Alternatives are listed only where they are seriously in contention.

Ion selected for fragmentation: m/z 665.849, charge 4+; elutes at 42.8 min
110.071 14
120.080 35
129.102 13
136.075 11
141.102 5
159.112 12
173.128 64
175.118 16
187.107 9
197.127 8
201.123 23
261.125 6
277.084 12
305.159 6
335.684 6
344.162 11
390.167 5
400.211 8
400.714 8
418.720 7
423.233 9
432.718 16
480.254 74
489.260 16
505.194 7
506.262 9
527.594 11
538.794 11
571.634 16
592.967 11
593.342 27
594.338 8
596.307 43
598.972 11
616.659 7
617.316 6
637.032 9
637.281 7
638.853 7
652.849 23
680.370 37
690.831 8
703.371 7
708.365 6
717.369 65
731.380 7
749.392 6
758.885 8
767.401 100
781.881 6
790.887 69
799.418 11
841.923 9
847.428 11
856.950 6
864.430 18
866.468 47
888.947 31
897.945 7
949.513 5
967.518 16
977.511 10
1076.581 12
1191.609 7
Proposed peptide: SLSGPREHIVDLEM[+15.9949]LTVSSIGTFR (near certain)
Chemical formula: C115H190N32O38S | Calculated monoisotopic mass: 2659.3640 Da | Intensity explained: 81% | Taxon: Homo sapiens | Measured neutral mass: 2659.367 Da
Annotated peaks:
175.118 y1+
423.233 y3+
480.254 y4+
593.342 y5+
680.370 y6+
767.401 y7+
866.468 y8+
967.518 y9+
201.123 b2+
864.430 b8+
432.718 b8++
977.511 b9+
489.260 b9++
1076.581 b10+
538.794 b10++
1191.609 b11+
596.307 b11++
652.849 b12++
717.369 b13++
790.887 b14++
527.594 b14+++
847.428 b15++
897.945 b16++
598.972 b16+++
305.159 y2-NH3+
749.392 y7-H2O+
949.513 y9-H2O+
708.365 b13-H2O++
781.881 b14-H2O++
888.947 b16-H2O++
173.128 a2+
159.112 internal VS-CO
187.107 internal VS
261.125 internal M[+15.9949]L
277.084 internal EM[+15.9949]
390.167 internal LEM[+15.9949]
505.194 internal DLEM[+15.9949]
110.071 immonium H
120.080 immonium F

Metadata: Taxon: Homo sapiens. Conditions of this sample: material: urine; clinical group: healthy; extract: protein fraction (ultrafiltration retentate, digested); fraction: fraction 7-9; method: LC-MS/MS, Q Exactive. The peptide ions were fragmented by HCD.